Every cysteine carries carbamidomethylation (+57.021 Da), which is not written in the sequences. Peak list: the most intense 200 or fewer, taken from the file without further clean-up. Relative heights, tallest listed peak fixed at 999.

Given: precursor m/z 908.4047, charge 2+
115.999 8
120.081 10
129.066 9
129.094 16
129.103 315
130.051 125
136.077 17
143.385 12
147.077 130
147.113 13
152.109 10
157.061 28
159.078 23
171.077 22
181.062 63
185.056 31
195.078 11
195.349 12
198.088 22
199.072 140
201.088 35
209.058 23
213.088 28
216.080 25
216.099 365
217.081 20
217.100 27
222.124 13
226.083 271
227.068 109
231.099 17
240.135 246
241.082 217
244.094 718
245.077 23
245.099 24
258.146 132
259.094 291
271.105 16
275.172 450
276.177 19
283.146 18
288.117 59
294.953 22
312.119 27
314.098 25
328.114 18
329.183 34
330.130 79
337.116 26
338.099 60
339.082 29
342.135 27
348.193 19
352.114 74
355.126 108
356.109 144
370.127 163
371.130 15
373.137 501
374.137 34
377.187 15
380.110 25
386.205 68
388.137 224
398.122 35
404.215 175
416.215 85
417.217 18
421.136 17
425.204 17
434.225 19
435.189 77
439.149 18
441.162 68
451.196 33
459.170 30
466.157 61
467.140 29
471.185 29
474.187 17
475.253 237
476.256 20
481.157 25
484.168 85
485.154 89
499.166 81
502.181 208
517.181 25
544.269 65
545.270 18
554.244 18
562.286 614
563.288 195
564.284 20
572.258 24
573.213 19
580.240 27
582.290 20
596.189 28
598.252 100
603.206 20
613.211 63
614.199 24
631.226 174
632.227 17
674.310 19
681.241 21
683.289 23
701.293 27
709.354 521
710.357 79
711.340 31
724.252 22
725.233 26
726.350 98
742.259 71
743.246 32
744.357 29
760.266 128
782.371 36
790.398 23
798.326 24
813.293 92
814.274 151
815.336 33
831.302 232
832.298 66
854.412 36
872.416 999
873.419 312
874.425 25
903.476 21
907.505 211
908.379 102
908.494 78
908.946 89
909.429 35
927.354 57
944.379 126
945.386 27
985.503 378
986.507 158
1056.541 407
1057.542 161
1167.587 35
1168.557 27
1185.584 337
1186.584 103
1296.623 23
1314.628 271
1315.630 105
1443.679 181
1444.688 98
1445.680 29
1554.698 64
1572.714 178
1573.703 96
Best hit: NEEEEEAIYFSAEKQ
Assignment confidence: firm
Modified residues: none
Chemical formula: C78H114N18O32
Monoisotopic mass: 1814.7847 Da
Mass error: +5.6 ppm
Bonds covered: 13 of 14
Residues whose order the peaks leave open: N1-E2
Ions assigned:
ion	m/z
Imm-F	120.081
y1-H2O	129.066
y1-NH3	130.051
Imm-Y	136.077
y1	147.077
int. SA	159.078
int. EA	201.088
a2	216.099
a2 M+1	217.100
b2-H2O	226.083
b2-NH3	227.068
int. EE-CO	231.099
int. EE-H2O	241.082
b2	244.094
b2 M+1	245.099
y2-NH3	258.146
int. EE	259.094
y2	275.172
y2 M+1	276.177
int. EEA-H2O	312.119
int. AEK	329.183
int. EEA	330.130
int. AIY	348.193
b3-H2O	355.126
b3-NH3	356.109
int. EEE-H2O	370.127
int. EEE-H2O M+1	371.130
b3	373.137
b3 M+1	374.137
y3-H2O	386.205
int. EEE	388.137
y3	404.215
int. SAEK	416.215
int. SAEK M+1	417.217
int. FSAE	435.189
int. EEEA	459.170
a4	474.187
y4	475.253
y4 M+1	476.256
b4-H2O	484.168
b4-NH3	485.154
b4	502.181
int. EEEE	517.181
y5-H2O	544.269
y5-H2O M+1	545.270
y5	562.286
y5 M+1	563.288
b5-H2O	613.211
b5-NH3	614.199
b5	631.226
b5 M+1	632.227
y6	709.354
y6 M+1	710.357
b6-H2O	742.259
b6-NH3	743.246
b6	760.266
b7-H2O	813.293
b7-NH3	814.274
b7	831.302
y7-H2O	854.412
y7	872.416
y7 M+1	873.419
y7 M+2	874.425
b8-NH3	927.354
y8	985.503
y8 M+1	986.507
y9	1056.541
y9 M+1	1057.542
y10-NH3	1168.557
y10	1185.584
y10 M+1	1186.584
y11-H2O	1296.623
y11	1314.628
y11 M+1	1315.630
y12	1443.679
y12 M+1	1444.688
y12 M+2	1445.680
y13-H2O	1554.698
y13	1572.714

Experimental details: The sample was taken from Homo sapiens. The method of fragmentation was HCD.